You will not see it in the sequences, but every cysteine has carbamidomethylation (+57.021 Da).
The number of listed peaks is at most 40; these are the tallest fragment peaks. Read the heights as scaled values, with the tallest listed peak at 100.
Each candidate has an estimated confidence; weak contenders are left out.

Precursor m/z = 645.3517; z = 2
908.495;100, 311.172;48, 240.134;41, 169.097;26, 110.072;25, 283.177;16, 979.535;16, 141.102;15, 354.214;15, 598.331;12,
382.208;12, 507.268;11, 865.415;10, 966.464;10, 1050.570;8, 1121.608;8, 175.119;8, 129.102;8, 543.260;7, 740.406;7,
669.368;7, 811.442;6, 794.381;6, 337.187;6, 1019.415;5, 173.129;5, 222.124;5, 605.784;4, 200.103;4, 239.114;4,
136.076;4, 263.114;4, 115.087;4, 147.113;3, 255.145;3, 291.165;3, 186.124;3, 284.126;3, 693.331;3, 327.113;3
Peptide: APAPAPAGGAAPSVR (0.90)
PTMs: none
Theoretical neutral mass: 1288.6888 Da
Precursor error: +0.0 ppm
Share of listed intensity explained: 25%
Bond coverage: 4 of 14
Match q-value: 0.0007
Order not shown by the fragments: A1-P2, A5-V14
Peak identities: a2+ 141.102; b2+ 169.097; y1+ 175.119; internal GAA 200.103; b3-H2O+ 222.124; b3+ 240.134; b4+ 337.187; y12+ 1050.570; y13+ 1121.608

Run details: Organisms in this study: Spodoptera frugiperda and Trichoplusia ni. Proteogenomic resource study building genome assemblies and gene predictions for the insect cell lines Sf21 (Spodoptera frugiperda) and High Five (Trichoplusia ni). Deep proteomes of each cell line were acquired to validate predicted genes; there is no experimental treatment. Conditions of this sample: strain: Sf21; material: cells; extract: tryptic peptides, high pH reversed-phase prefractionated; method: MaxQuant Andromeda peak list, HCD FTMS. Digestion was done with trypsin. Where isotope peaks gave a fragment's charge, it was converted to its singly charged m/z.